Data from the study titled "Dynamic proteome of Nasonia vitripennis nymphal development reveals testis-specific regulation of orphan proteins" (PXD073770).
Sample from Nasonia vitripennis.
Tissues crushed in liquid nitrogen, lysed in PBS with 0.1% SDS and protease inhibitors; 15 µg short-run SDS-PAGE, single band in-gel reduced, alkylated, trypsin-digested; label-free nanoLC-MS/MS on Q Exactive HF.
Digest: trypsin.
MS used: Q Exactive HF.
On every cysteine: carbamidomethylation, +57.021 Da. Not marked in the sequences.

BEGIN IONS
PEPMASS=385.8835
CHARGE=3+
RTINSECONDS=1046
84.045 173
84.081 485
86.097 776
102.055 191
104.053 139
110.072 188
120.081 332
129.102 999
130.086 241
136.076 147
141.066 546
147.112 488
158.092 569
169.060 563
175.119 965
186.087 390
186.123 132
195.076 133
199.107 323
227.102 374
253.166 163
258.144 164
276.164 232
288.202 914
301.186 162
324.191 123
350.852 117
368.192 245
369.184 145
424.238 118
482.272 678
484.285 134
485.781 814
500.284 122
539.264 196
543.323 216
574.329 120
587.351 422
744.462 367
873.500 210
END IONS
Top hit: ANPELQKVEK
Estimated probability: 90%
Other contenders: none close
PTMs: none | Formula: C50H86N14O17 | Calculated mass: 1154.6295 Da | Error: -0.7 ppm | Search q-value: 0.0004 | Taxon: Nasonia vitripennis | Measured neutral mass: 1154.629 Da
Fragment annotation:
ion	m/z
y1-H2O	129.102
y8^2+	485.781
Imm-L/I	86.097
a2	158.092
b2-NH3	169.060
y1	147.112
Imm-K-NH3	84.081
b2	186.087
y6	744.462
y1-NH3	130.086
y7	873.500
Imm-E	102.055
Imm-E-H2O	84.045
y2-H2O	258.144
y8^3+	324.191